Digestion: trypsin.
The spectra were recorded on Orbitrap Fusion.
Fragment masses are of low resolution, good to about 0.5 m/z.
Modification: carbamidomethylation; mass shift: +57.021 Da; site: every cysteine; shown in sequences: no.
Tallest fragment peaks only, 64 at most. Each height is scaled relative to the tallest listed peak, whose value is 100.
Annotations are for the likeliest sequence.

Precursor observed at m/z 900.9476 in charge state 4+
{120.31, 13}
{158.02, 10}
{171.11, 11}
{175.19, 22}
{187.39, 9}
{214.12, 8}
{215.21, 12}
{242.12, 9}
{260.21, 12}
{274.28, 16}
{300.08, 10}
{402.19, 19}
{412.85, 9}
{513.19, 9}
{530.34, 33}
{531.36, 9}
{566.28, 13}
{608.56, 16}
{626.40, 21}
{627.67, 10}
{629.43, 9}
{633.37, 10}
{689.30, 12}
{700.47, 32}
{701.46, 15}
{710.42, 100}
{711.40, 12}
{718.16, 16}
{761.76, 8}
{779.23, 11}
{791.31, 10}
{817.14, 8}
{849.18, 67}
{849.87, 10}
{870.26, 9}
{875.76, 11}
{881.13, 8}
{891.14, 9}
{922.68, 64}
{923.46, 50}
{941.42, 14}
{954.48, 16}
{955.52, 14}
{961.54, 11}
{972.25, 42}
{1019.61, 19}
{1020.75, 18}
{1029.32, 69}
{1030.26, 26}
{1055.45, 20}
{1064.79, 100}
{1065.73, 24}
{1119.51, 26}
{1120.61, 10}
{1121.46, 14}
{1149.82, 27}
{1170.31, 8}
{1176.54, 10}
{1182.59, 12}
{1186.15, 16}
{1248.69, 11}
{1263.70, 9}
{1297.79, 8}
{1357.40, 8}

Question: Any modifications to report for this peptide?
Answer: Yes, namely oxidation on M13 and oxidation on M26.

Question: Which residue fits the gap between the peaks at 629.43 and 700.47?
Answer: The gap equals 71.04 and corresponds to alanine (A), which has a residue mass of 71.04.

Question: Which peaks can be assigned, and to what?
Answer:
  175.19 y1
  274.28 y2
  402.19 y3
  530.34 y4
  629.43 y5
  700.47 y6
  961.54 y8
  1119.51 y10
  214.12 b2
  626.40 b6
  941.42 b8
  1182.59 b10
  718.16 b12^2+
  849.18 b14^2+
  922.68 b15^2+
  972.25 b16^2+
  1029.32 b17^2+
  1064.79 b18^2+
  710.42 b18^3+
  1149.82 b20^2+
  881.13 b24^3+
  531.36 y4 isotope
  701.46 y6 isotope
  1120.61 y10 isotope

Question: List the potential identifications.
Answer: RGAEVLWEQLHDM[+15.9949]DFVNALGALTGNM[+15.9949]AVQQVR (0.99)

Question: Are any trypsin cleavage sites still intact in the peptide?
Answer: The enzyme failed to cut after R1, giving a count of 1.

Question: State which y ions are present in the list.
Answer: y1, y2, y3, y4, y5, y6, y8 and y10.